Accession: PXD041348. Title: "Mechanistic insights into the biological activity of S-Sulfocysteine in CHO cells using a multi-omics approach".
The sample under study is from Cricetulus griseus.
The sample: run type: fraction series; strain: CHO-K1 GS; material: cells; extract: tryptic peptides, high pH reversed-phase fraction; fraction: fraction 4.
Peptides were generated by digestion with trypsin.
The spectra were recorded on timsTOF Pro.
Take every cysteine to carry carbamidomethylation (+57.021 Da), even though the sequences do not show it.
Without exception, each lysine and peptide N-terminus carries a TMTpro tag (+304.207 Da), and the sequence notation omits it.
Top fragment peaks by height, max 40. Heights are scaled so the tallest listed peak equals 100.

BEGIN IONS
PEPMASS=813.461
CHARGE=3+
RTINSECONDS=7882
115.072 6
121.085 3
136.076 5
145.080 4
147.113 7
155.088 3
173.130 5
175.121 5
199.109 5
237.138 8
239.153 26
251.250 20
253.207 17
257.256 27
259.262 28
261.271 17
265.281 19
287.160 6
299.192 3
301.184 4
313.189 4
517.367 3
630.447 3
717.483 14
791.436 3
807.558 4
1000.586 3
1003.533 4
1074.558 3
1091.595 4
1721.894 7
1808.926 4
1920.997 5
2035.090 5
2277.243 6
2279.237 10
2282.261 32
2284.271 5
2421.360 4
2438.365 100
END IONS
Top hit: VILSPEGSFIATQYSLRPR 90%
Modified residues: only the fixed ones | Formula: C105[13C]7H181N27[15N]2O31 | Theoretical neutral mass: 2437.3654 Da | Bond coverage: 7 of 18 | Taxon: Cricetulus griseus | Neutral mass: 2437.361 Da | Stretches of unproven order: P5-G7, S8-I10, A11-P18
Peaks accounted for:
precursor	2438.37
b4	717.48
y15	1721.89
y1	175.12
y18	2035.09
Y immonium	136.08
y8-NH3	1003.53
y16	1808.93
y9	1091.60
b3	630.45
b7	1000.59
y9-NH3	1074.56
b2	517.37